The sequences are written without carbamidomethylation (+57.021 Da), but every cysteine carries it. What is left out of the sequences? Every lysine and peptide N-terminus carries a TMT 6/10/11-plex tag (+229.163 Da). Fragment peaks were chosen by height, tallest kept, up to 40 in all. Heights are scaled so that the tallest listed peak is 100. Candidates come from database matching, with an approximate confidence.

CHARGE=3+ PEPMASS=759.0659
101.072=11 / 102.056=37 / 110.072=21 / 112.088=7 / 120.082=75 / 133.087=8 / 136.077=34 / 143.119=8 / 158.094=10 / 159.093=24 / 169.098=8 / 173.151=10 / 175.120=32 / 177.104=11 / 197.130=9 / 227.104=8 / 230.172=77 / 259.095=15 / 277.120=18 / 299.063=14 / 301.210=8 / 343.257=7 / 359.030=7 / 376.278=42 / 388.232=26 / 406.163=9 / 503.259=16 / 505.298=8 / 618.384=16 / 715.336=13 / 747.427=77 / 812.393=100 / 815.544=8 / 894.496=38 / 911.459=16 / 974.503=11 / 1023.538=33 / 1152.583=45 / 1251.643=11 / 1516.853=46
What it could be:
1. FAGLEFEEVLVPPDDAAAR: 99%
PTMs: only the fixed ones | Molecular formula: C101[13C]4H160N23[15N]O32 | Theoretical neutral mass: 2274.1735 Da | Precursor error: +1.0 ppm | Bond coverage: 13 of 18 | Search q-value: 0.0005 | Protein: Glutathione S-transferase (H16_A2861, Q0K7T3) | Protein's organism: Cupriavidus necator | Observed mass: 2274.176 Da
Marked peaks: 102.056 [E immonium], 112.088 [R-NH3 immonium], 120.082 [F immonium], 158.094 [y1-NH3], 175.120 [y1], 197.130 [internal-VP], 230.172 [intact tag], 259.095 [internal-EE], 277.120 [internal-EF], 388.232 [y4], 406.163 [internal-EFE], 503.259 [y5], 505.298 [b3], 618.384 [b4], 715.336 [y7], 747.427 [b5], 812.393 [y8], 894.496 [b6], 911.459 [y9], 1023.538 [b7], 1152.583 [b8], 1251.643 [b9]

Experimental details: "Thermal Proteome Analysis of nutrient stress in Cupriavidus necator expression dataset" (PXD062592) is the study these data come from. The biological source of the sample is Cupriavidus necator H16. The protein sample was treated with trypsin for digestion. Instrument = Q Exactive. Where isotope peaks gave a fragment's charge, it was converted to its singly charged m/z.